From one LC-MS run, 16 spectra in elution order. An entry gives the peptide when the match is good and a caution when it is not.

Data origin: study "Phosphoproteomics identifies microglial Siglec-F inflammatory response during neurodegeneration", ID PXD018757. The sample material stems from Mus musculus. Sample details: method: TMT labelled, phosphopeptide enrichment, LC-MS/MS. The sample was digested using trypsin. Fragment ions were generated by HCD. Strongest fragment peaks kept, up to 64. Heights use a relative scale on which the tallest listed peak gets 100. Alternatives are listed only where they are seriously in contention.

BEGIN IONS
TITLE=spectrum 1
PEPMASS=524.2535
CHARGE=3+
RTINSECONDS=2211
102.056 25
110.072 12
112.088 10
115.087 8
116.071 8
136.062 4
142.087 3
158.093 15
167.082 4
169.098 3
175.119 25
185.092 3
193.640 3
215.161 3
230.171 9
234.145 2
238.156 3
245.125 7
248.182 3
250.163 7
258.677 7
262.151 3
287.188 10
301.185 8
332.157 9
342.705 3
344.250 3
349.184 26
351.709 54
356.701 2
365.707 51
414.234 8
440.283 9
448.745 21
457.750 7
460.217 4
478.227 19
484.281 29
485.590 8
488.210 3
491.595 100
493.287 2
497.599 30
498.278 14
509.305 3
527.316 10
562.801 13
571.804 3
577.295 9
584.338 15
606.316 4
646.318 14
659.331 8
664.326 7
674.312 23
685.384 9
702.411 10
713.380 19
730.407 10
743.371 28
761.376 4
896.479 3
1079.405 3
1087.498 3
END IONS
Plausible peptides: {"[+229.1629]-RASGEPS[+79.9663]VESSR": "99%"}
Monoisotopic mass: 1569.7351 Da
Matched intensity: 65%
Bond coverage: 9 of 11
Observed mass: 1569.739 Da
Stretches of unproven order: A2-G4
Marked peaks:
* 175.119 = y1 +R
* 262.151 = y2 +S
* 349.184 = y3 +S
* 478.227 = y4 +E
* 577.295 = y5 +V
* 193.640 = b1 2+ +[+229.1629]-R
* 301.185 = b4 2+ +ASG
* 730.407 = b5 +E
* 365.707 = b5 2+
* 414.234 = b6 2+ +P
* 158.093 = y1-NH3
* 245.125 = y2-NH3
* 332.157 = y3-NH3
* 460.217 = y4-H2O
* 646.318 = y6-H3PO4
* 743.371 = y7-H3PO4
* 1087.498 = y11-H3PO4
* 440.283 = b2-NH3
* 527.316 = b3-NH3
* 584.338 = b4-NH3
* 713.380 = b5-NH3
* 356.701 = b5-H2O 2+
* 896.479 = b7-H3PO4
* 448.745 = b7-H3PO4 2+
* 498.278 = b8-H3PO4 2+
* 562.801 = b9-H3PO4 2+
* 606.316 = b10-H3PO4 2+
* 702.411 = a5
* 491.595 = p-H3PO4 3+
* 102.056 = immonium E
* 112.088 = immonium R-NH3
* 230.171 = whole tag

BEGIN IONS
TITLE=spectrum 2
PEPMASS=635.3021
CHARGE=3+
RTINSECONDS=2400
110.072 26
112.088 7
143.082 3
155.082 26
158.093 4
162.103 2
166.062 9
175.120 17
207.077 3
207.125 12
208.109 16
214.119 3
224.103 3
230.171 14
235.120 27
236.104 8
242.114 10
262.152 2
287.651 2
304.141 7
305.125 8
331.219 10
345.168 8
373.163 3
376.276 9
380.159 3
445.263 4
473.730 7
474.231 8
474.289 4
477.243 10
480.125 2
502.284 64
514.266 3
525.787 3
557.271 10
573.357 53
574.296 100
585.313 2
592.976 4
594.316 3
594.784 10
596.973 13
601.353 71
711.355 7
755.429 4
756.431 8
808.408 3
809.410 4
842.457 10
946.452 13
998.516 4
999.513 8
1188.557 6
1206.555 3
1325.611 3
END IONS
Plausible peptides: {"[+229.1629]-TGGGVPGSSS[+79.9663]PHPGTGSR": "80%", "[+229.1629]-TGGGVPGSS[+79.9663]SPHPGTGSR": "15%"}
The doubt is over which residue is modified.
Observed mass: 1902.884 Da
Marked peaks, assuming the first:
* 175.120 = y1 +R
* 262.152 = y2 +S
* 477.243 = y5 +GTG
* 574.296 = y6 +P
* 287.651 = y6 2+
* 711.355 = y7 +H
* 808.408 = y8 +P
* 331.219 = b1 +[+229.1629]-T
* 445.263 = b3 +GG
* 502.284 = b4 +G
* 601.353 = b5 +V
* 755.429 = b7 +PG
* 842.457 = b8 +S
* 158.093 = y1-NH3
* 557.271 = y6-NH3
* 998.516 = b10-H3PO4
* 474.289 = a4
* 573.357 = a5
* 155.082 = internal-PG
* 207.125 = internal-PH-CO
* 214.119 = internal-GGV
* 224.103 = internal-PGS-H2O
* 235.120 = internal-PH
* 242.114 = internal-PGS
* 110.072 = immonium H
* 112.088 = immonium R-NH3
* 230.171 = whole tag

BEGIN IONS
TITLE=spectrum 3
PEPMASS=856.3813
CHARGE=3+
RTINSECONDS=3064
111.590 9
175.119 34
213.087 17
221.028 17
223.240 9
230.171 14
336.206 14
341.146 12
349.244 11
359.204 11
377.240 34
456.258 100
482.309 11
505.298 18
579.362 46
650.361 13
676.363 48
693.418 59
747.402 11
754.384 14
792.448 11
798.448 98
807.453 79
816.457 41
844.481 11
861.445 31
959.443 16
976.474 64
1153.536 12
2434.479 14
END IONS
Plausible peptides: {"[+229.1629]-FQGNANDPDQNGNNTQS[+79.9663]PPSR": "90%", "[+229.1629]-FQGNANDPDQNGNNT[+79.9663]QSPPSR": "5%"}
The doubt is over which residue is modified.
Monoisotopic mass: 2566.1037 Da
Matched intensity: 51%
Bond coverage: 9 of 20
Observed mass: 2566.122 Da
Stretches of unproven order: G3-N4, P8-S17, P19-S20
Marked peaks, assuming the first:
* 175.119 = y1 +R
* 359.204 = y3 +PS
* 456.258 = y4 +P
* 377.240 = b1 +[+229.1629]-F
* 505.298 = b2 +Q
* 676.363 = b4 +GN
* 747.402 = b5 +A
* 861.445 = b6 +N
* 976.474 = b7 +D
* 754.384 = y7-H3PO4
* 1153.536 = y11-H3PO4
* 959.443 = b7-NH3
* 349.244 = a1
* 213.087 = internal-DP
* 341.146 = internal-PDQ
* 230.171 = whole tag

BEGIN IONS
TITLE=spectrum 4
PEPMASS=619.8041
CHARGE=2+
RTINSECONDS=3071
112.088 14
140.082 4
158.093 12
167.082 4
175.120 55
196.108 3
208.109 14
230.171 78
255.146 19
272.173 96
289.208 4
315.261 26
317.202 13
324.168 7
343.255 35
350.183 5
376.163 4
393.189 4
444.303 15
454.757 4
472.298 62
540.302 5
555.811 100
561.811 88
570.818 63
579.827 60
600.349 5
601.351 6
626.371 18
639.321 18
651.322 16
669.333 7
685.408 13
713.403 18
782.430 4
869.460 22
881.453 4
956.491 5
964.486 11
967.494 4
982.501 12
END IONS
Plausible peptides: {"[+229.1629]-IEPGSSS[+79.9663]PR": "90%", "[+229.1629]-IEPGSS[+79.9663]SPR": "10%"}
The doubt is over which residue is modified.
Monoisotopic mass: 1237.5907 Da
Matched intensity: 58%
Bond coverage: 6 of 8
Observed mass: 1237.594 Da
Stretches of unproven order: P3-G4, S6-S7
Marked peaks, assuming the first:
* 175.120 = y1 +R
* 272.173 = y2 +P
* 343.255 = b1 +[+229.1629]-I
* 472.298 = b2 +E
* 626.371 = b4 +PG
* 713.403 = b5 +S
* 158.093 = y1-NH3
* 255.146 = y2-NH3
* 669.333 = y7-H3PO4
* 782.430 = b6-H2O
* 869.460 = b7-H3PO4
* 315.261 = a1
* 444.303 = a2
* 685.408 = a5
* 570.818 = p-H3PO4 2+
* 112.088 = immonium R-NH3
* 230.171 = whole tag

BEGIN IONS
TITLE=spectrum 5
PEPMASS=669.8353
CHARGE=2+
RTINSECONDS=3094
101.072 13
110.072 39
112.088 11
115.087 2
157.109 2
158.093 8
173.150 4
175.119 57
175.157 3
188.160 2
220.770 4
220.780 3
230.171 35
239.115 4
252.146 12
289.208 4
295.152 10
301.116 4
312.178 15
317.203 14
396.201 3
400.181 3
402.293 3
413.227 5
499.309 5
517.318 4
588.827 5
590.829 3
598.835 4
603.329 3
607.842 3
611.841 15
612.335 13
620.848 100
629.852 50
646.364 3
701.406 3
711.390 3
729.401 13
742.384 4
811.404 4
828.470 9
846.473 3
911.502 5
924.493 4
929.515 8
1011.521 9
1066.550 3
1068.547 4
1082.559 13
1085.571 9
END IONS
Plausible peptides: {"[+229.1629]-SLSET[+79.9663]VTHR": "85%", "[+229.1629]-SLS[+79.9663]ETVTHR": "10%"}
The doubt is over which residue is modified.
Monoisotopic mass: 1337.6543 Da
Matched intensity: 64%
Bond coverage: 6 of 8
Observed mass: 1337.656 Da
Stretches of unproven order: L2-S3, T5-V6
Marked peaks, assuming the first:
* 175.119 = y1 +R
* 312.178 = y2 +H
* 413.227 = y3 +T
* 317.203 = b1 +[+229.1629]-S
* 517.318 = b3 +LS
* 646.364 = b4 +E
* 157.109 = y1-H2O
* 158.093 = y1-NH3
* 295.152 = y2-NH3
* 396.201 = y3-NH3
* 811.404 = y7-H3PO4
* 924.493 = y8-H3PO4
* 499.309 = b3-H2O
* 729.401 = b5-H3PO4
* 828.470 = b6-H3PO4
* 929.515 = b7-H3PO4
* 289.208 = a1
* 402.293 = a2
* 620.848 = p-H3PO4 2+
* 239.115 = internal-TH
* 110.072 = immonium H
* 112.088 = immonium R-NH3
* 230.171 = whole tag

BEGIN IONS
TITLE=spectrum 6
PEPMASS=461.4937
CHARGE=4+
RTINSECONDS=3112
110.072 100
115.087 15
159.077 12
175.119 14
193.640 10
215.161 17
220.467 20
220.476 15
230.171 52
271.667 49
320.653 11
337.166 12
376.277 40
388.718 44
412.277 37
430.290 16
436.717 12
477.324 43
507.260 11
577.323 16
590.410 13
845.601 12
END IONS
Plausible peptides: {"[+229.1629]-RSS[+79.9663]PYHSELTK[+229.1629]": "85%", "[+229.1629]-RS[+79.9663]SPYHSELTK[+229.1629]": "10%"}
The doubt is over which residue is modified.
Monoisotopic mass: 1841.9443 Da
Matched intensity: 56%
Bond coverage: 5 of 10
Observed mass: 1841.946 Da
Stretches of unproven order: S2-S3, P4-E8
Marked peaks, assuming the first:
* 376.277 = y1 +K[+229.1629]
* 477.324 = y2 +T
* 590.410 = y3 +L
* 193.640 = b1 2+ +[+229.1629]-R
* 320.653 = b3 2+ +SS[+79.9663]
* 271.667 = b3-H3PO4 2+
* 110.072 = immonium H
* 230.171 = whole tag

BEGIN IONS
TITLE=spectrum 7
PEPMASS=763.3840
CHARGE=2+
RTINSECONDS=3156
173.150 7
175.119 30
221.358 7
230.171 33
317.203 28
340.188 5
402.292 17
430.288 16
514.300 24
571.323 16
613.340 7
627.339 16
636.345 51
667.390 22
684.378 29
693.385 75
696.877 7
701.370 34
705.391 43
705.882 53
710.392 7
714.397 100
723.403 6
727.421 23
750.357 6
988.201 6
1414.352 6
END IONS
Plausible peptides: {"[+229.1629]-SISS[+79.9663]DGRPLER": "60%", "[+229.1629]-SIS[+79.9663]SDGRPLER": "40%"}
The doubt is over which residue is modified.
Observed mass: 1524.753 Da
Marked peaks, assuming the first:
* 175.119 = y1 +R
* 514.300 = y4 +PLE
* 727.421 = y6 +GR
* 317.203 = b1 +[+229.1629]-S
* 430.288 = b2 +I
* 710.392 = y6-NH3
* 701.370 = b5-H3PO4
* 627.339 = b10-H3PO4 2+
* 402.292 = a2
* 714.397 = p-H3PO4 2+
* 340.188 = internal-PLE
* 230.171 = whole tag

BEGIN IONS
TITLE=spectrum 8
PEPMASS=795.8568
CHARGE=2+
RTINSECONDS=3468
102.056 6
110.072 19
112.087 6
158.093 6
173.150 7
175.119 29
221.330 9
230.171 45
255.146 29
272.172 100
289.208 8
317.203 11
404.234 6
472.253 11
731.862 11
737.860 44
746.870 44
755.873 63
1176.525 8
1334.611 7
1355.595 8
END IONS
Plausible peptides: {"[+229.1629]-SSSFS[+79.9663]QGEAEPR": "50%", "[+229.1629]-SSS[+79.9663]FSQGEAEPR": "35%"}
The doubt is over which residue is modified.
Observed mass: 1589.699 Da
Marked peaks, assuming the first:
* 175.119 = y1 +R
* 272.172 = y2 +P
* 472.253 = y4 +AE
* 317.203 = b1 +[+229.1629]-S
* 404.234 = b2 +S
* 158.093 = y1-NH3
* 255.146 = y2-NH3
* 1176.525 = y11-H3PO4
* 289.208 = a1
* 746.870 = p-H3PO4 2+
* 102.056 = immonium E
* 112.087 = immonium R-NH3
* 230.171 = whole tag

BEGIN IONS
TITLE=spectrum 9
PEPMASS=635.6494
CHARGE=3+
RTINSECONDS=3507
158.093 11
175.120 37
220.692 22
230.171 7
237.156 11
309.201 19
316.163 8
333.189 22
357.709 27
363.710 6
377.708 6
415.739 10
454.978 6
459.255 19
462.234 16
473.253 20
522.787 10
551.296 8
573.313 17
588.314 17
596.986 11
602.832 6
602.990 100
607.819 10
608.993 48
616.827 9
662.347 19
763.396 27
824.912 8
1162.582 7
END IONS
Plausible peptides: {"[+229.1629]-SRTAS[+79.9663]GSSVTSLEGTR": "70%", "[+229.1629]-SRT[+79.9663]ASGSSVTSLEGTR": "10%", "[+229.1629]-SRTASGSS[+79.9663]VTSLEGTR": "10%", "[+229.1629]-S[+79.9663]RTASGSSVTSLEGTR": "5%"}
The doubt is over which residue is modified.
Observed mass: 1903.926 Da
Marked peaks, assuming the first:
* 175.120 = y1 +R
* 333.189 = y3 +GT
* 462.234 = y4 +E
* 662.347 = y6 +SL
* 763.396 = y7 +T
* 237.156 = b2 2+ +[+229.1629]-SR
* 158.093 = y1-NH3
* 316.163 = y3-NH3
* 1162.582 = y12-H3PO4
* 357.709 = b5-H3PO4 2+
* 473.253 = b8-H3PO4 2+
* 522.787 = b9-H3PO4 2+
* 573.313 = b10-H3PO4 2+
* 616.827 = b11-H3PO4 2+
* 602.990 = p-H3PO4 3+
* 230.171 = whole tag

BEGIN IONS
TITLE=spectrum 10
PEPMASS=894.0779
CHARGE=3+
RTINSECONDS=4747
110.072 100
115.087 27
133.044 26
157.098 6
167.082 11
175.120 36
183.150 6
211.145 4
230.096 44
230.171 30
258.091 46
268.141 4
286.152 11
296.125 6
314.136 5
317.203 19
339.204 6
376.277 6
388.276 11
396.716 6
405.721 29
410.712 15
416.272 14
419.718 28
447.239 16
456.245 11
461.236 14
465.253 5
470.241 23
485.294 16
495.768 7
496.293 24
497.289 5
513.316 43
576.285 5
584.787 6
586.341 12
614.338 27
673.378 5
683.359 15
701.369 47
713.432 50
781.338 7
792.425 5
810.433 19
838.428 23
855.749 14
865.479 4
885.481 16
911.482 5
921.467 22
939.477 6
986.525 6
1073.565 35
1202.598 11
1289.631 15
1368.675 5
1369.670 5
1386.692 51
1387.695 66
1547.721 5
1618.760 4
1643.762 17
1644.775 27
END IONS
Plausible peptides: {"[+229.1629]-SVS[+79.9663]ESHTPC[+57.0215]PSESTGDTVPLQR": "95%", "[+229.1629]-SVSES[+79.9663]HTPC[+57.0215]PSESTGDTVPLQR": "5%"}
The doubt is over which residue is modified.
Monoisotopic mass: 2679.2050 Da
Matched intensity: 79%
Bond coverage: 12 of 21
Observed mass: 2679.212 Da
Stretches of unproven order: S3-T7, P8-C9, G15-D16, T17-V18, P19-Q21
Marked peaks, assuming the first:
* 175.120 = y1 +R
* 513.316 = y4 +PLQ
* 713.432 = y6 +TV
* 885.481 = y8 +GD
* 986.525 = y9 +T
* 1073.565 = y10 +S
* 1202.598 = y11 +E
* 1289.631 = y12 +S
* 1386.692 = y13 +P
* 1643.762 = y15 +PC[+57.0215]
* 317.203 = b1 +[+229.1629]-S
* 416.272 = b2 +V
* 286.152 = y2-NH3
* 496.293 = y4-NH3
* 405.721 = y7-H2O 2+
* 1368.675 = y13-H2O
* 1369.670 = y13-NH3
* 485.294 = b3-H3PO4
* 614.338 = b4-H3PO4
* 701.369 = b5-H3PO4
* 781.338 = b5-H2O
* 838.428 = b6-H3PO4
* 419.718 = b6-H3PO4 2+
* 939.477 = b7-H3PO4
* 470.241 = b7-H3PO4 2+
* 388.276 = a2
* 183.150 = internal-PL-CO
* 211.145 = internal-PL
* 230.096 = internal-PC[+57.0215]-CO
* 258.091 = internal-PC[+57.0215]
* 296.125 = internal-PSE-H2O
* 314.136 = internal-PSE
* 339.204 = internal-PLQ
* 110.072 = immonium H
* 133.044 = immonium C(cam)
* 230.171 = whole tag
* 1387.695 = y13 isotope
* 1644.775 = y15 isotope

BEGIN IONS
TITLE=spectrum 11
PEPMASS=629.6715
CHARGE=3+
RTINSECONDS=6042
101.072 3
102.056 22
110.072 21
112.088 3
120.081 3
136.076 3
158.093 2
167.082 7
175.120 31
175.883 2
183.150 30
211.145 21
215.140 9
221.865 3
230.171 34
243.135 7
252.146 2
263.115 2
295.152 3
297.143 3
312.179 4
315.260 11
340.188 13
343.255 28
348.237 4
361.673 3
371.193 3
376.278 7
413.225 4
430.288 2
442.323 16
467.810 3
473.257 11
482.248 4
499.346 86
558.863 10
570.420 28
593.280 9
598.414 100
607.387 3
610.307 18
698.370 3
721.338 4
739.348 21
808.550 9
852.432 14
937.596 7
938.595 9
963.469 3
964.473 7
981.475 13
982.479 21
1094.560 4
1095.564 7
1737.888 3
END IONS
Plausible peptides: {"[+229.1629]-IVGVPLELEQS[+79.9663]THR": "95%"}
Monoisotopic mass: 1885.9866 Da
Matched intensity: 81%
Bond coverage: 9 of 13
Observed mass: 1885.993 Da
Stretches of unproven order: P5-L6, L8-S11
Marked peaks:
* 175.120 = y1 +R
* 312.179 = y2 +H
* 413.225 = y3 +T
* 343.255 = b1 +[+229.1629]-I
* 442.323 = b2 +V
* 499.346 = b3 +G
* 598.414 = b4 +V
* 808.550 = b6 +PL
* 937.596 = b7 +E
* 158.093 = y1-NH3
* 295.152 = y2-NH3
* 482.248 = y4-H3PO4
* 610.307 = y5-H3PO4
* 739.348 = y6-H3PO4
* 852.432 = y7-H3PO4
* 981.475 = y8-H3PO4
* 1094.560 = y9-H3PO4
* 315.260 = a1
* 570.420 = a4
* 183.150 = internal-PL-CO
* 211.145 = internal-PL
* 215.140 = internal-LE-CO
* 243.135 = internal-LE
* 340.188 = internal-PLE
* 371.193 = internal-LEQ
* 101.072 = immonium Q
* 102.056 = immonium E
* 110.072 = immonium H
* 112.088 = immonium R-NH3
* 230.171 = whole tag

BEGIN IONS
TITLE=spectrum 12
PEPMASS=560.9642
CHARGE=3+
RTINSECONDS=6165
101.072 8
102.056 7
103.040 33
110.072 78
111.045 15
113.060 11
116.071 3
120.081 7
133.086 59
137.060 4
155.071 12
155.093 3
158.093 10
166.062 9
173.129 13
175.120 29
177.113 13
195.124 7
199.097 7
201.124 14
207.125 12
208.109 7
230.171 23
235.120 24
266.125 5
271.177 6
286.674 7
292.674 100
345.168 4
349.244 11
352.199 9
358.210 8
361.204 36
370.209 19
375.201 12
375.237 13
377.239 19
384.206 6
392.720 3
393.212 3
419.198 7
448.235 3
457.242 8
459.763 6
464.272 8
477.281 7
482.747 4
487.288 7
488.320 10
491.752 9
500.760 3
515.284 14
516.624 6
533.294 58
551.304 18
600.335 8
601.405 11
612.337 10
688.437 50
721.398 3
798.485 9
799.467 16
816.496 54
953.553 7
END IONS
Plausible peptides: {"[+229.1629]-FSS[+79.9663]PHQSLLSIR": "98%"}
Monoisotopic mass: 1679.8599 Da
Matched intensity: 53%
Bond coverage: 9 of 11
Observed mass: 1679.871 Da
Stretches of unproven order: S3-P4, S10-I11
Marked peaks:
* 175.120 = y1 +R
* 375.237 = y3 +SI
* 488.320 = y4 +L
* 601.405 = y5 +L
* 688.437 = y6 +S
* 816.496 = y7 +Q
* 953.553 = y8 +H
* 477.281 = y8 2+
* 377.239 = b1 +[+229.1629]-F
* 464.272 = b2 +S
* 158.093 = y1-NH3
* 271.177 = y2-NH3
* 358.210 = y3-NH3
* 798.485 = y7-H2O
* 799.467 = y7-NH3
* 533.294 = b3-H3PO4
* 384.206 = b5-H3PO4 2+
* 448.235 = b6-H3PO4 2+
* 491.752 = b7-H3PO4 2+
* 349.244 = a1
* 173.129 = internal-SL-CO
* 201.124 = internal-SL
* 207.125 = internal-PH-CO
* 235.120 = internal-PH
* 266.125 = internal-HQ
* 101.072 = immonium Q
* 110.072 = immonium H
* 120.081 = immonium F
* 230.171 = whole tag

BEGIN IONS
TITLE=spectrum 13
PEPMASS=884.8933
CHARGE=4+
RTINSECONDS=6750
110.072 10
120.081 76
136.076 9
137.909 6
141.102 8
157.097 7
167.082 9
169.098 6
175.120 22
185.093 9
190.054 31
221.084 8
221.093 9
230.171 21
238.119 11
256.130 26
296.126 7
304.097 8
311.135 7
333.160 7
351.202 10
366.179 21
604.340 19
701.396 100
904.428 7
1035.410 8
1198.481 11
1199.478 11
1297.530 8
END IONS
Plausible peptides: {"[+42.0106]-M[+15.9949]NADAEGHSGAVVPAQS[+79.9663]PEGSSAADDFVPSALGTR": "40%", "[+42.0106]-M[+15.9949]NADAEGHSGAVVPAQSPEGSS[+79.9663]AADDFVPSALGTR": "10%", "[+42.0106]-M[+15.9949]NADAEGHSGAVVPAQSPEGS[+79.9663]SAADDFVPSALGTR": "10%"}
The doubt is over which residue is modified.
Observed mass: 3535.544 Da
Marked peaks, assuming the first:
* 175.120 = y1 +R
* 604.340 = y6
* 701.396 = y7 +P
* 351.202 = y7 2+
* 190.054 = b1 +[+42.0106]-M[+15.9949]
* 304.097 = b2 +N
* 1198.481 = b12
* 311.135 = b3-CH4SO
* 1035.410 = b11-CH4SO
* 141.102 = internal-PA-CO
* 157.097 = internal-PS-CO
* 167.082 = internal-PS-H2O
* 169.098 = internal-PA
* 185.093 = internal-PS
* 238.119 = internal-PSA-H2O
* 256.130 = internal-PSA
* 110.072 = immonium H
* 120.081 = immonium F
* 1199.478 = b12 isotope

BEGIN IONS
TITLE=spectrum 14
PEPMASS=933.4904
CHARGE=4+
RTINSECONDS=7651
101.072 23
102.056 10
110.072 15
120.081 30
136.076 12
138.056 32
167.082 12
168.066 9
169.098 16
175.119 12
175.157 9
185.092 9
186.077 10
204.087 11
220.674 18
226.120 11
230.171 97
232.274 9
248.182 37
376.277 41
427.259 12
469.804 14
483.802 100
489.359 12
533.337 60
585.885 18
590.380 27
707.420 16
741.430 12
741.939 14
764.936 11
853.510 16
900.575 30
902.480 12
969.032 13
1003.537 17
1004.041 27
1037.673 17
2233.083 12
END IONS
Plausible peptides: {"[+229.1629]-RPTPATLVLTSDQSS[+79.9663]PEIDEDRIPNSLLK[+229.1629]": "80%", "[+229.1629]-RPTPATLVLTSDQS[+79.9663]SPEIDEDRIPNSLLK[+229.1629]": "10%"}
The doubt is over which residue is modified.
Observed mass: 3729.932 Da
Marked peaks, assuming the first:
* 376.277 = y1 +K[+229.1629]
* 489.359 = y2 +L
* 900.575 = y6
* 707.420 = y10 2+
* 764.936 = y11 2+ +D
* 853.510 = b6
* 427.259 = b6 2+
* 483.802 = b7 2+ +L
* 533.337 = b8 2+ +V
* 741.430 = b12 2+
* 969.032 = y15-H3PO4 2+
* 2233.083 = y17-NH3
* 101.072 = immonium Q
* 102.056 = immonium E
* 230.171 = whole tag

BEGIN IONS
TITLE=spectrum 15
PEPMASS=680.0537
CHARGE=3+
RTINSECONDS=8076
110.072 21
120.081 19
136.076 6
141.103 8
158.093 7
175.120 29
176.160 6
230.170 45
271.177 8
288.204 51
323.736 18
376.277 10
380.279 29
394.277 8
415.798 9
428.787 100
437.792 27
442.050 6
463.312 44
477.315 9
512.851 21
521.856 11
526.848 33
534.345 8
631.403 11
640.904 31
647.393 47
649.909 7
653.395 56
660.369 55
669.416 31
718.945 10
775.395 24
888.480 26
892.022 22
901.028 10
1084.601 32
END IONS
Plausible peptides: {"[+229.1629]-SK[+229.1629]LS[+79.9663]PVLDGVSELR": "95%"}
Monoisotopic mass: 2037.1277 Da
Matched intensity: 61%
Bond coverage: 7 of 13
Observed mass: 2037.139 Da
Stretches of unproven order: S1-L3, P5-V6, G9-E12
Marked peaks:
* 175.120 = y1 +R
* 288.204 = y2 +L
* 660.369 = y6
* 775.395 = y7 +D
* 888.480 = y8 +L
* 1084.601 = y10 +PV
* 394.277 = b3 2+ +[+229.1629]-SK[+229.1629]L
* 158.093 = y1-NH3
* 271.177 = y2-NH3
* 428.787 = b4-H3PO4 2+
* 477.315 = b5-H3PO4 2+
* 526.848 = b6-H3PO4 2+
* 640.904 = b8-H3PO4 2+
* 669.416 = b9-H3PO4 2+
* 718.945 = b10-H3PO4 2+
* 647.393 = p-H3PO4 3+
* 230.170 = whole tag

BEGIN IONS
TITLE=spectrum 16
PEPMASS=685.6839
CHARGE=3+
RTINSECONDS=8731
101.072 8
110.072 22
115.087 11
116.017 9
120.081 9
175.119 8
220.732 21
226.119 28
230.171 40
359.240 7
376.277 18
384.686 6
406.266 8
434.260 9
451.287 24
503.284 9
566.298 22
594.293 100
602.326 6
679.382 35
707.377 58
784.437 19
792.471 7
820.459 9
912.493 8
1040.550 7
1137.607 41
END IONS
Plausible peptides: {"[+229.1629]-GFC[+57.0215]LIPQQS[+79.9663]INEAIR": "99%"}
Monoisotopic mass: 2054.0223 Da
Matched intensity: 77%
Bond coverage: 7 of 14
Observed mass: 2054.030 Da
Stretches of unproven order: G1-F2, P6-I10, N11-E12, A13-I14
Marked peaks:
* 175.119 = y1 +R
* 359.240 = y3 +AI
* 602.326 = y5 +NE
* 434.260 = b2 +[+229.1629]-GF
* 594.293 = b3 +C[+57.0215]
* 707.377 = b4 +L
* 820.459 = b5 +I
* 784.437 = y7-H3PO4
* 912.493 = y8-H3PO4
* 1040.550 = y9-H3PO4
* 1137.607 = y10-H3PO4
* 406.266 = a2
* 566.298 = a3
* 679.382 = a4
* 226.119 = internal-PQ
* 101.072 = immonium Q
* 120.081 = immonium F
* 230.171 = whole tag